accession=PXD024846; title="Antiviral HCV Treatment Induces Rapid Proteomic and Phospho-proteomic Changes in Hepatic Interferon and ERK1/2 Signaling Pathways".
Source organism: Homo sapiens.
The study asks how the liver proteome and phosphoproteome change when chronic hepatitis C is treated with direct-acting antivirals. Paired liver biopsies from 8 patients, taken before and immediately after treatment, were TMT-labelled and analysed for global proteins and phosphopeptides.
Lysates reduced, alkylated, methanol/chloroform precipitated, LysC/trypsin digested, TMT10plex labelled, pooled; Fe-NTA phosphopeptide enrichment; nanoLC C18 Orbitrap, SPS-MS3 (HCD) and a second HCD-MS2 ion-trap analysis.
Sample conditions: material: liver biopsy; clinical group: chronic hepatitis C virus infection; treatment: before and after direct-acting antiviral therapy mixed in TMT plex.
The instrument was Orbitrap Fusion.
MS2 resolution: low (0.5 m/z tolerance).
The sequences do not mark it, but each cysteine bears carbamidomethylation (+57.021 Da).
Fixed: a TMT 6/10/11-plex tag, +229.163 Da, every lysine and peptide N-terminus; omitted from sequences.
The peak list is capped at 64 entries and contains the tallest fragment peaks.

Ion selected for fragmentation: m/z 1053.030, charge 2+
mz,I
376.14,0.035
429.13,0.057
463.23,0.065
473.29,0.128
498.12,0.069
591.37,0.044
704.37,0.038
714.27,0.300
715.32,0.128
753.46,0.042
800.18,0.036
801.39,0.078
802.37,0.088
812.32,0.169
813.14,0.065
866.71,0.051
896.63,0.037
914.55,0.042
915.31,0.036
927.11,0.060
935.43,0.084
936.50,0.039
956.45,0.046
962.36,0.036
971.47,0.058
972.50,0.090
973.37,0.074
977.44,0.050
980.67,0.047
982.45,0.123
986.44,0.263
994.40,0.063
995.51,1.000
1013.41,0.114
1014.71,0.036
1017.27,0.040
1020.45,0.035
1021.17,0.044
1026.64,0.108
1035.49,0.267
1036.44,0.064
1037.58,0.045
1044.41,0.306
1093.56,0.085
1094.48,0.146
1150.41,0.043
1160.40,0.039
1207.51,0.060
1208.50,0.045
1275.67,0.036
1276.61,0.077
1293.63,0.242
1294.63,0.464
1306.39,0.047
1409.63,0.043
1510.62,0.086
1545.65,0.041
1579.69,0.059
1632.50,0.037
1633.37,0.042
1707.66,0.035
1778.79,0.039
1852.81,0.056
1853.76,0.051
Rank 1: AQS[Phospho]TDSLGTSGSLQSK - 0.90; or AQST[Phospho]DSLGTSGSLQSK - 0.10
The doubt is over which residue is modified.
Chemical formula: C78[13C]8H148N21[15N]2O35P
Calculated monoisotopic mass: 2104.0455 Da
Explained intensity: 44%
Peak identities (top candidate):
- 376.14: y1 +K
- 463.23: y2 +S
- 591.37: y3 +Q
- 704.37: y4 +L
- 935.43: y7 +SGS
- 1093.56: y9 +GT
- 1293.63: y11 +SL
- 429.13: b2 +AQ
- 812.32: b5 +S[Phospho]TD
- 1275.67: y11-H2O
- 1276.61: y11-NH3
- 498.12: b3-H3PO4
- 714.27: b5-H3PO4
- 801.39: b6-H3PO4
- 914.55: b7-H3PO4
- 994.40: b7-H2O
- 995.51: b7-NH3
- 971.47: b8-H3PO4
- 715.32: b5-H3PO4 13C
- 813.14: b5 13C
- 936.50: y7 13C